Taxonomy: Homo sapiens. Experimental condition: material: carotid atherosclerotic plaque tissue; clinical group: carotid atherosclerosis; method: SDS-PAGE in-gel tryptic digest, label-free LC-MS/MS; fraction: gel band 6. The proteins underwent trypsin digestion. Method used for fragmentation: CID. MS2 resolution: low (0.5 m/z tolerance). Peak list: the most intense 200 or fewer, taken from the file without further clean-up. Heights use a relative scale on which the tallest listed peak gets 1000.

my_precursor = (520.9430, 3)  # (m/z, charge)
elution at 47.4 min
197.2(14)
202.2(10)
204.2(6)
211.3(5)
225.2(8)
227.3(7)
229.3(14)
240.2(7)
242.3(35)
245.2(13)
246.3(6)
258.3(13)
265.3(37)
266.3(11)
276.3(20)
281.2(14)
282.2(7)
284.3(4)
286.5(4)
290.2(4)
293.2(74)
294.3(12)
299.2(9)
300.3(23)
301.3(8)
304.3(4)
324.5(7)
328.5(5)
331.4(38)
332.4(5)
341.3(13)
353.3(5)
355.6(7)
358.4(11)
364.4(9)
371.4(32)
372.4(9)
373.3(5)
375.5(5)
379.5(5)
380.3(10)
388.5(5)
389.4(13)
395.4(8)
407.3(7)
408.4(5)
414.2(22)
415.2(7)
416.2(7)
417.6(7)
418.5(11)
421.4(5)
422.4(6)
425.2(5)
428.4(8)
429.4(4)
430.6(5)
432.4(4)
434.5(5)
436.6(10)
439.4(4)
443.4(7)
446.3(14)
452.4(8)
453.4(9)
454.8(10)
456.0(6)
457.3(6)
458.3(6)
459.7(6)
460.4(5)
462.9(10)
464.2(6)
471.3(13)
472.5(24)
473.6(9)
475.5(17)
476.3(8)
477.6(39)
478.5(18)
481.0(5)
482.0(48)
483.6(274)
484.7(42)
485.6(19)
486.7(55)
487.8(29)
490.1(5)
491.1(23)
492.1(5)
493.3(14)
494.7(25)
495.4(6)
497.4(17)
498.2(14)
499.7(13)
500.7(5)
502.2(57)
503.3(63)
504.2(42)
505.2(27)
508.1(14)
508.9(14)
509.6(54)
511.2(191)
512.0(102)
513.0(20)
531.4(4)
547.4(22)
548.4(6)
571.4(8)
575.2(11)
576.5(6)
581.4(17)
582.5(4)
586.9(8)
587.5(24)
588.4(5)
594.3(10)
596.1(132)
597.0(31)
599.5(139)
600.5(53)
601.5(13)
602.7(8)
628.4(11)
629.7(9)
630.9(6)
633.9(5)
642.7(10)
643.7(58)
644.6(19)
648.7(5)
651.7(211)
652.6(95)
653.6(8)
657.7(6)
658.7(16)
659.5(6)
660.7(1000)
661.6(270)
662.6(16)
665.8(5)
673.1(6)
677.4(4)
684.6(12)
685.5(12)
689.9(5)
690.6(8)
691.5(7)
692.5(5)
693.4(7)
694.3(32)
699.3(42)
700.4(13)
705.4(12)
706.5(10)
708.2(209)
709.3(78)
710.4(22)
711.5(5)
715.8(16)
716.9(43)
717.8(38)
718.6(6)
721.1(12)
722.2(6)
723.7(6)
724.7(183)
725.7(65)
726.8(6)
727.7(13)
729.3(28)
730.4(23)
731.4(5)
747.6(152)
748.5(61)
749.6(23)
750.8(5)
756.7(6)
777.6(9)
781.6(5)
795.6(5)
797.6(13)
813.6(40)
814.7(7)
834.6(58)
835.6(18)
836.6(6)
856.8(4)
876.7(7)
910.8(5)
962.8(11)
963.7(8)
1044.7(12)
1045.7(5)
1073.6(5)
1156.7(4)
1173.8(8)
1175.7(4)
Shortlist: {"LKEC(+57.02)C(+71.04)EKPLLEK": "90%"}
Molecular formula: C67H117N17O21S2
Mass error: +1.3 ppm
Bond coverage: 7 of 11
From protein: Albumin (ALB, P02768)
Position in protein: 299-310
Protein's organism: Homo sapiens
Neutral mass: 1559.807 Da
Order not shown by the fragments: C4-E6, P8-L10
Peak annotations: 660.7 y10++, 483.6 y11+++, 651.7 y10-H2O++, 708.2 b11++, 724.7 y11++, 599.5 y5, 596.1 y9++, 834.6 b6, 643.7 b10++, 600.5 y5 M+1, 482.0 b7++, 242.3 b2, 300.3 y5++, 835.6 b6 M+1